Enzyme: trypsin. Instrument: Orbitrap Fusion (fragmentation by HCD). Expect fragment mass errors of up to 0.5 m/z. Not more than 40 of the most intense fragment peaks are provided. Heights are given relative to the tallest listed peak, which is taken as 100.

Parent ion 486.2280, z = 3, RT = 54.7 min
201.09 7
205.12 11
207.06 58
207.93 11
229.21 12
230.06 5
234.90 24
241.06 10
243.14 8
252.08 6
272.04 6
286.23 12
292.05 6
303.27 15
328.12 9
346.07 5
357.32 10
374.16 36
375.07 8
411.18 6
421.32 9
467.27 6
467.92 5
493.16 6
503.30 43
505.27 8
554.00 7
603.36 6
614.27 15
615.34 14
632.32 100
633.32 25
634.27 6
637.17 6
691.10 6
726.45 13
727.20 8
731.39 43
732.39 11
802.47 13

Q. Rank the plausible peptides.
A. SFGFDTAVEEAQR [99%]

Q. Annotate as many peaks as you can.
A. 207.06 is a2, 252.08 is y4 2+, 286.23 is y2-NH3, 292.05 is b3, 303.27 is y2, 328.12 is b6 2+, 357.32 is y6-H2O 2+ or y3-NH3, 374.16 is y3, 375.07 is y3 isotope, 503.30 is y4, 614.27 is y5-H2O, 632.32 is y5, 633.32 is y5 isotope, 726.45 is b7, 731.39 is y6, 732.39 is y6 isotope, 802.47 is y7

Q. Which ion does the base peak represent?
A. Assignment for m/z 632.32: y5, i.e. the last 5 residues (EEAQR), charge 1+.

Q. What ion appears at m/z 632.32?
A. m/z 632.32 = y5; the last 5 residues (EEAQR), charge 1+.

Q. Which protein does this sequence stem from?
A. ATP-dependent 6-phosphofructokinase 3 (PFK3, Q94AA4), residues 229 to 241 (not unique: other genes encoding it, 6).

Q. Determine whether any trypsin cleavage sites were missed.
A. Zero.